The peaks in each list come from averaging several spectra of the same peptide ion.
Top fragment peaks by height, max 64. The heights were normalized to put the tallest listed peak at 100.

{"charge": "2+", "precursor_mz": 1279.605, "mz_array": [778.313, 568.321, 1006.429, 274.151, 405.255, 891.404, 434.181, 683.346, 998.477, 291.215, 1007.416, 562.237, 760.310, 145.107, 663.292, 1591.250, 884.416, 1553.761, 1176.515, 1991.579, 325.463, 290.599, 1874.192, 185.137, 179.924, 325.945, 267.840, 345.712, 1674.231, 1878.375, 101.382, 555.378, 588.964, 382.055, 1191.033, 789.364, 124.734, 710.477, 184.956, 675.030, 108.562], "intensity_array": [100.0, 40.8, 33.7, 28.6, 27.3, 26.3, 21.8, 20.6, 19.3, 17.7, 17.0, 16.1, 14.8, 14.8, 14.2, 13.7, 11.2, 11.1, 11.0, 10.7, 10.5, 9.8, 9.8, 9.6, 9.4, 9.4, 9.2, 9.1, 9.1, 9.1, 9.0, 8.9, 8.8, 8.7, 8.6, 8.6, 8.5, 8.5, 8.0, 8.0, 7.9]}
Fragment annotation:
m/z 291.215: y1
m/z 405.255: y2
m/z 568.321: y3
m/z 683.346: y4
m/z 884.416: y6
m/z 998.477: y7
m/z 1553.761: y13
m/z 274.151: b1
m/z 434.181: b2
m/z 562.237: b3
m/z 663.292: b4
m/z 778.313: b5
m/z 891.404: b6
m/z 760.310: b5-H2O
m/z 145.107: cleaved tag
First choice: [+144.1021]-EC[+57.0215]QTDLNGIGTNLNSNDYNK[+144.1021] (high)
Molecular formula: C99[13C]6H168N30[15N]2O40S
Calculated monoisotopic mass: 2557.1958 Da
Order not shown by the fragments: G8-L13, S15-N16

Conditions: Taxon: Plasmodium falciparum. The fragmentation method was HCD.